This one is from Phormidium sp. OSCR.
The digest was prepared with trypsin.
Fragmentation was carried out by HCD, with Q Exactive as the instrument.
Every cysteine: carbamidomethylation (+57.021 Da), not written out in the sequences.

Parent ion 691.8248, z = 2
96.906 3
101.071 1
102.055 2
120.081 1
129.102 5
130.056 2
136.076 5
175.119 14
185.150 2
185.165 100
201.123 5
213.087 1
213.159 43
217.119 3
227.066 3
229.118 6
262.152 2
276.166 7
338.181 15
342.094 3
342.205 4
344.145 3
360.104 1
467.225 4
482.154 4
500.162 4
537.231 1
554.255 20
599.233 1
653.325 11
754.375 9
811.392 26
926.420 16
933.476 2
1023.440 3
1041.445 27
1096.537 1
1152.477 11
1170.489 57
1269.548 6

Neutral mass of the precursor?
1381.635 Da, from (m/z − 1.00728) × 2.

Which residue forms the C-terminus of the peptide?
Arginine, symbol R.

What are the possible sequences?
IVEDDGTVSEYR
Conf.: 99%

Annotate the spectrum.
175.12 y1, 338.18 y2, 467.23 y3, 554.26 y4, 653.33 y5, 754.38 y6, 811.39 y7, 926.42 y8, 1041.45 y9, 1170.49 y10, 1269.55 y11, 213.16 b2, 342.21 b3, 537.23 y4-17, 1023.44 y9-18, 1152.48 y10-18, 185.17 a2, 201.12 int. TV, 229.12 int. VE, 342.09 int. EDD-18, 344.15 int. VED, 360.10 int. EDD, 102.06 E immonium, 136.08 Y immonium

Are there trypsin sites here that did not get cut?
The peptide contains none.

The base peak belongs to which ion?
m/z 185.165 corresponds to a2, i.e. the first 2 residues (IV), charge 1+, minus CO.

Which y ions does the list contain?
y1, y2, y3, y4, y5, y6, y7, y8, y9, y10 and y11.